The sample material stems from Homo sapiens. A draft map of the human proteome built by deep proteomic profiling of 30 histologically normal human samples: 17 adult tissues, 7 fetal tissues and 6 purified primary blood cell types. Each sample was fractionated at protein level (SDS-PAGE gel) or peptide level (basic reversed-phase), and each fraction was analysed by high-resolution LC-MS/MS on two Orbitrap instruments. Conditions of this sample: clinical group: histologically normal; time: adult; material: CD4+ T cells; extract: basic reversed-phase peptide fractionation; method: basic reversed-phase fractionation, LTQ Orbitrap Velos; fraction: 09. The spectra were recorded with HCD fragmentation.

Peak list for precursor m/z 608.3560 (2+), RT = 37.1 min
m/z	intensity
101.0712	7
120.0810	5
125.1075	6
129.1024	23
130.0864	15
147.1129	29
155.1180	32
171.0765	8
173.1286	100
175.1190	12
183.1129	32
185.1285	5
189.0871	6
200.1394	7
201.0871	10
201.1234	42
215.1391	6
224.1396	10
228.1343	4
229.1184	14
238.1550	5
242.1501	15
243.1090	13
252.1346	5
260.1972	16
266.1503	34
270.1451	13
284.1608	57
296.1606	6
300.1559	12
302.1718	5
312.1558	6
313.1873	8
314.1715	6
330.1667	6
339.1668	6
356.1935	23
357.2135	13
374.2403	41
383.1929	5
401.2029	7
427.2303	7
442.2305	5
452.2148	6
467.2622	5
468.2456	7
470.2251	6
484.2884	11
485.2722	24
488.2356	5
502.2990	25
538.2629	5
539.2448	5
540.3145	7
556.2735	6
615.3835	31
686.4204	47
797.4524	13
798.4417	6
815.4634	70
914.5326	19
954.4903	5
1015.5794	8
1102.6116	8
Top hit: LSTVEALQNLK
Confidence in the match: almost certain
Mods: none
Formula: C53H94N14O18
Error: +8.5 ppm
Explained intensity: 81%
Observed mass: 1214.697 Da
Residues whose order the peaks leave open: none
Ions assigned:
101.0712	7	Q immonium
120.0810	5	?
125.1075	6	?
129.1024	23	y1-H2O
130.0864	15	y1-NH3
147.1129	29	y1
155.1180	32	?
171.0765	8	int. ST-H2O
173.1286	100	a2
175.1190	12	?
183.1129	32	b2-H2O
185.1285	5	int. AL
189.0871	6	int. ST
200.1394	7	int. NL-CO
201.0871	10	int. EA
201.1234	42	b2
215.1391	6	?
224.1396	10	?
228.1343	4	int. NL
229.1184	14	int. VE
238.1550	5	?
242.1501	15	int. LQ
243.1090	13	int. QN
252.1346	5	?
260.1972	16	y2
266.1503	34	?
270.1451	13	?
284.1608	57	b3-H2O
296.1606	6	int. EAL-H2O
300.1559	12	int. VEA
302.1718	5	b3
312.1558	6	int. TVE-H2O
313.1873	8	int. ALQ
314.1715	6	int. EAL
330.1667	6	int. TVE
339.1668	6	?
356.1935	23	int. LQN
357.2135	13	y3-NH3
374.2403	41	y3
383.1929	5	?
401.2029	7	int. TVEA
427.2303	7	int. ALQN
442.2305	5	int. EALQ
452.2148	6	?
467.2622	5	?
468.2456	7	?
470.2251	6	?
484.2884	11	y4-H2O
485.2722	24	y4-NH3
488.2356	5	?
502.2990	25	y4
538.2629	5	?
539.2448	5	?
540.3145	7	?
556.2735	6	?
615.3835	31	y5
686.4204	47	y6
797.4524	13	y7-H2O
798.4417	6	y7-NH3
815.4634	70	y7
914.5326	19	y8
954.4903	5	?
1015.5794	8	y9
1102.6116	8	y10